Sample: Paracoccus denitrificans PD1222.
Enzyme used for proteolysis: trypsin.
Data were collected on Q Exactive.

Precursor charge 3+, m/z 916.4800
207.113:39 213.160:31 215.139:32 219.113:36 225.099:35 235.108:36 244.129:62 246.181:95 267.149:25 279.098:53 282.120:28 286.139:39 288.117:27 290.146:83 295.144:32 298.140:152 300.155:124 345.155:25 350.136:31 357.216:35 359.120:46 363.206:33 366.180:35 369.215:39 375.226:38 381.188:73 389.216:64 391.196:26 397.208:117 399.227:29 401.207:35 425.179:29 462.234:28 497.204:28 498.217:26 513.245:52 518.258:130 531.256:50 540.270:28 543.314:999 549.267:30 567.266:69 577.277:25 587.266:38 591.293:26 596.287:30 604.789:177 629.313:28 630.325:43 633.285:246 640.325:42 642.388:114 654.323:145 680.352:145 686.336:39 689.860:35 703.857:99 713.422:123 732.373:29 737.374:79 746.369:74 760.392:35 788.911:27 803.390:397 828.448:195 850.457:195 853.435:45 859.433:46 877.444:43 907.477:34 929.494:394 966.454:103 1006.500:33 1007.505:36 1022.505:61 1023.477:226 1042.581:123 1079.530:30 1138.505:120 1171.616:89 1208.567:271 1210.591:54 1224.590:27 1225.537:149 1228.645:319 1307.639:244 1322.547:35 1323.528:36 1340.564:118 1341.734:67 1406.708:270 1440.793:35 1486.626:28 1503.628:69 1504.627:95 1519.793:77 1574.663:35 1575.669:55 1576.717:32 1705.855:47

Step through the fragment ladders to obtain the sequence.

The 3+ precursor ion, m/z 916.4800, has neutral mass 2746.418 Da.

y series, read from the C-terminus, starting from water plus a proton (19.018):
y2 246.181: +227.163 = a gap that may be K + V (this step gives no order)
y3 375.226: +129.045 = E
y5 543.314: +168.088 = a gap that may be A + P (this step gives no order)
y6 642.388: +99.074 = V
y7 713.422: +71.034 = A
y8 828.448: +115.026 = D
y9 929.494: +101.046 = T
y10 1042.581: +113.087 = L/I
y11 1171.616: +129.035 = E
y12 1228.645: +57.029 = G
y13 1341.734: +113.089 = L/I
y14 1440.793: +99.059 = V
Interval from the last y ion to the full peptide (MH+): 1306.63 = a gap (residues unknown)

b ions in order from the N-terminus, measured from a proton (1.007):
b2 225.099: +224.092 = a gap that may be H + S (this step gives no order)
b3 282.120: +57.021 = G
b4 381.188: +99.068 = V
b5 567.266: +186.078 = W
b6 680.352: +113.086 = L/I
b7 737.374: +57.022 = G
b8 850.457: +113.083 = L/I
b9 907.477: +57.020 = G
b10 1022.505: +115.028 = D
b11 1079.530: +57.025 = G
b12 1208.567: +129.037 = E
b13 1307.639: +99.072 = V
b14 1406.708: +99.069 = V
b15 1519.793: +113.085 = L/I
b 1705.855: +186.062 = a gap that may be W, or A + D, or E + G (this step gives no order)

Result: <224.092>GVWLGLGDGEVVLGELTDAV<168.088>E<227.163>, incomplete where a mass is shown. I and L are not distinguished.

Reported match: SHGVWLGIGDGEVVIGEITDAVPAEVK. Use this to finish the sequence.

- SH: calculated 224.091, observed 224.092
- PA: calculated 168.090, observed 168.088
- VK: calculated 227.163, observed 227.163
The whole peptide comes to 2746.418 Da, against 2746.418 measured.

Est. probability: 99%
Marked peaks:
- VI internal, 213.160
- IT internal, 215.139
- b2, 225.099
- y2, 246.181
- b3, 282.120
- IGD internal, 286.139
- PAE internal, 298.140
- IGE internal, 300.155
- y7(2+), 357.216
- GDGE internal, 359.120
- y3, 375.226
- b4, 381.188
- VPAE internal, 397.208
- VIGE internal, 399.227
- GEIT internal, 401.207
- b11(2+), 540.270
- y5, 543.314
- b5, 567.266
- b12(2+), 604.789
- y6, 642.388
- b13(2+), 654.323
- b6, 680.352
- b14(2+), 703.857
- y7, 713.422
- b7, 737.374
- b16(2+), 788.911
- y8, 828.448
- b8, 850.457
- b17(2+), 853.435
- b9, 907.477
- y9, 929.494
- b10, 1022.505
- y10, 1042.581
- b11, 1079.530
- y11, 1171.616
- b12, 1208.567
- y12, 1228.645
- b13, 1307.639
- y13, 1341.734
- b14, 1406.708
- y14, 1440.793
- b15, 1519.793
- b17, 1705.855